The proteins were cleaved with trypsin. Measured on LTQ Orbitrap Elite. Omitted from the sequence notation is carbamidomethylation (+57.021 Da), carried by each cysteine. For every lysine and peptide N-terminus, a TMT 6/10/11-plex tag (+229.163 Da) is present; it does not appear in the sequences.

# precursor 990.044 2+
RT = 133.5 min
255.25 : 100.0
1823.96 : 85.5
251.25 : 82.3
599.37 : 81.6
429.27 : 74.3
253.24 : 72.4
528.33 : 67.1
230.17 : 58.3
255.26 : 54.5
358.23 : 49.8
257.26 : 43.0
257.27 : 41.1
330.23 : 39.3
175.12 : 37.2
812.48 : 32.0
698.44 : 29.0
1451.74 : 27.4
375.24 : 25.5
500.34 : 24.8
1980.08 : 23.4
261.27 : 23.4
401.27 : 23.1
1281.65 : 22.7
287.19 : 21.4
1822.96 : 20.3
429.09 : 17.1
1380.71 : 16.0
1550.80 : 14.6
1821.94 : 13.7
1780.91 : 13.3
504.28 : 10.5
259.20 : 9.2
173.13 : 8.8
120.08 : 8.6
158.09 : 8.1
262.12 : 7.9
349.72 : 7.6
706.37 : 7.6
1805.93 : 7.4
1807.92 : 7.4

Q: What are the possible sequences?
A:
#1 GAAVAVNFNSLTTESLR 0.99

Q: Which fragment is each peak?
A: 175.12: y1, 375.24: y3, 504.28: y4, 706.37: y6, 1281.65: y11, 1380.71: y12, 1451.74: y13, 1550.80: y14, 287.19: b1, 358.23: b2, 429.27: b3, 528.33: b4, 599.37: b5, 698.44: b6, 812.48: b7, 158.09: y1-NH3, 259.20: a1, 330.23: a2, 401.27: a3, 500.34: a4, 262.12: internal NF, 120.08: imm F, 230.17: cleaved tag

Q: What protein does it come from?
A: UDP-glucuronosyltransferase (A0A3Q2D3K9), residues 409 to 425.

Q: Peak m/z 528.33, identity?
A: m/z 528.33 = b4; the first 4 residues (GAAV), charge 1+.

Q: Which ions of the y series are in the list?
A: y1, y3, y4, y6, y11, y12, y13 and y14.